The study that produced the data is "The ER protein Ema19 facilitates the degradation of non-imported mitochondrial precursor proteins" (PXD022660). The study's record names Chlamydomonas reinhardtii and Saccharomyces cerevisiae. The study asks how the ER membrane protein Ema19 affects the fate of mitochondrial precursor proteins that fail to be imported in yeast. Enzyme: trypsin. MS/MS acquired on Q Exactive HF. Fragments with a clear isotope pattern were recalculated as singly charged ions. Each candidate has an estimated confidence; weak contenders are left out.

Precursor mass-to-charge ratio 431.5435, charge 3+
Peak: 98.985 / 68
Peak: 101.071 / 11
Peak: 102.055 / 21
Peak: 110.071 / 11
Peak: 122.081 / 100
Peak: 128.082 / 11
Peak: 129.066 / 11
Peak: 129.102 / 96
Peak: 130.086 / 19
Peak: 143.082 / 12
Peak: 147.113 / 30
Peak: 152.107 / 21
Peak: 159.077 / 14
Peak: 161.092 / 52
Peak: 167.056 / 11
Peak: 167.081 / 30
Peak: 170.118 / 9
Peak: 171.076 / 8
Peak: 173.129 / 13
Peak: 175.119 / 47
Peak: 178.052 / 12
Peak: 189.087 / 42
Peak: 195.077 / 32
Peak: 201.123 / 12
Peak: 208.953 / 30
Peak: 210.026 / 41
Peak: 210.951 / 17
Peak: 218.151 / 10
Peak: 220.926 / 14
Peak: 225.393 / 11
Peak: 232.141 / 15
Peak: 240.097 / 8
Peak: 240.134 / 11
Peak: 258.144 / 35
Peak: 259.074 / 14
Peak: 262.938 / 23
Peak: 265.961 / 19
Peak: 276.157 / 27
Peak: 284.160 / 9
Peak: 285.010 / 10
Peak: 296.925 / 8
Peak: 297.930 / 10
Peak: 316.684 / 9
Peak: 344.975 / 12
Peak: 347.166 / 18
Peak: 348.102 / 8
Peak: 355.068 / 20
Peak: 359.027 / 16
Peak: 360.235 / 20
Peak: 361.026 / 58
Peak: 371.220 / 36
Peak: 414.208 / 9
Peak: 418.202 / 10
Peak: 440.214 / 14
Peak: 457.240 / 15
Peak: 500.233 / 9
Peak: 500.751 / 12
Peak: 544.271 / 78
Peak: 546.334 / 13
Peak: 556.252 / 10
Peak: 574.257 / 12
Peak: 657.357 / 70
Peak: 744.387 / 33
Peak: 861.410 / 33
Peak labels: 147.113: y1, 276.157: y2, 316.684: y5^2+, 129.102: y1-H2O, 130.086: y1-NH3, 258.144: y2-H2O, 744.387: y6-NH3, 500.751: y8-NH3^2+, 574.257: y9-NH3^2+, 259.074: b2-NH3, 500.233: b8-H2O^2+, 101.071: a1, 102.055: imm E
Top candidate: QM(ox)QQELKDEK
Certainty: probable, 90%
Close rivals: none in contention
Modified residues: oxidation on M2
Mass error: +0.7 ppm
Backbone bonds with an ion: 3 of 9
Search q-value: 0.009
Species: Saccharomyces cerevisiae
Measured neutral mass: 1291.609 Da